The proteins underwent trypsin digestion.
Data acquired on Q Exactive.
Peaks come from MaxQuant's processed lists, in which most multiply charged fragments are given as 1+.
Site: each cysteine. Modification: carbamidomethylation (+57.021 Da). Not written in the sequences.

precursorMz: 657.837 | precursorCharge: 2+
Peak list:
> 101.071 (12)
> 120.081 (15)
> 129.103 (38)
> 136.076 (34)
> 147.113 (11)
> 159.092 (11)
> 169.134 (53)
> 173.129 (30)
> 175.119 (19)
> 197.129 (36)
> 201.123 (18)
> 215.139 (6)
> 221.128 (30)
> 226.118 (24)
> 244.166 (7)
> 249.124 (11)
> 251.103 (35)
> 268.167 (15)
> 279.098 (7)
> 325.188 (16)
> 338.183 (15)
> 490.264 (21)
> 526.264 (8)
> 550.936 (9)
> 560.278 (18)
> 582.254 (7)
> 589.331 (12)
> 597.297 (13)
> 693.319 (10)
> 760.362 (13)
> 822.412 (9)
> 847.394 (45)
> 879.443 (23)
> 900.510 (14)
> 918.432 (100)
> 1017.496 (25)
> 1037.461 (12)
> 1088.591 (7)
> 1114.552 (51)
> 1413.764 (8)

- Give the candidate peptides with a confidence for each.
  #1 SLPVASYAYSTR, confident

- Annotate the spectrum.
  {"136.076": "imm(Y)", "169.134": "PV-CO internal", "173.129": "a2", "175.119": "y1", "197.129": "PV internal", "201.123": "b2", "251.103": "SY internal", "268.167": "PVA internal", "526.264": "y4", "597.297": "y5", "760.362": "y6", "847.394": "y7", "918.432": "y8", "1017.496": "y9", "1114.552": "y10"}

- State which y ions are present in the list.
  y1, y4, y5, y6, y7, y8, y9 and y10.

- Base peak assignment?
  m/z 918.432 corresponds to y8, i.e. the last 8 residues (ASYAYSTR), charge 1+.